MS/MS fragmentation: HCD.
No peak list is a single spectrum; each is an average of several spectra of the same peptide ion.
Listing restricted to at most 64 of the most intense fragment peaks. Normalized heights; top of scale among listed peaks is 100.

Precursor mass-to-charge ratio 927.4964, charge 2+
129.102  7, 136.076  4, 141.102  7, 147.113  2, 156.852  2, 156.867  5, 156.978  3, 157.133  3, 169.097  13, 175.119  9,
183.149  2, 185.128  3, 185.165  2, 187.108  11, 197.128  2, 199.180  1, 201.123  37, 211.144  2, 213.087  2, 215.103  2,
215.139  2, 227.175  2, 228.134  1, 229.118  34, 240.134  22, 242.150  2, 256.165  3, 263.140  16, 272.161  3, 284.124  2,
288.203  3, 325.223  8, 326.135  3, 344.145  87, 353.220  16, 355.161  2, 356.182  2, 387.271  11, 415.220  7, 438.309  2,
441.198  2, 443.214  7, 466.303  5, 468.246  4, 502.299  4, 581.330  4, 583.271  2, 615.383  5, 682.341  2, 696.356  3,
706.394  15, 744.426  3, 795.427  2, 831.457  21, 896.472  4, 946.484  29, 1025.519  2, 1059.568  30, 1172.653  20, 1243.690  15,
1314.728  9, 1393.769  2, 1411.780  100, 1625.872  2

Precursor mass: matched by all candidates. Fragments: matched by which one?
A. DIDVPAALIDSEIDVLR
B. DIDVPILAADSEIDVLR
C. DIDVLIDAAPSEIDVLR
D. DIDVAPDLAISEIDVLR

Candidate A.

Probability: 99%
Annotation: 175.119 [y1], 288.203 [y2], 387.271 [y3], 502.299 [y4], 615.383 [y5], 744.426 [y6], 831.457 [y7], 946.484 [y8], 1059.568 [y9], 1172.653 [y10], 1243.690 [y11], 1314.728 [y12], 1411.780 [y13], 706.394 [y13²⁺], 1625.872 [y15], 229.118 [b2], 344.145 [b3], 443.214 [b4], 682.341 [b7], 795.427 [b8], 1393.769 [y13-H2O], 326.135 [b3-H2O], 201.123 [a2], 415.220 [a4], 141.102 [internal-PA-CO], 157.133 [internal-AL-CO], 169.097 [internal-PA], 185.128 [internal-AL], 187.108 [internal-DV-CO], 197.128 [internal-VP], 199.180 [internal-LI-CO], 215.103 [internal-DV], 227.175 [internal-LI], 240.134 [internal-PAA], 256.165 [internal-AAL], 353.220 [internal-PAAL], 466.303 [internal-PAALI], 581.330 [internal-PAALID]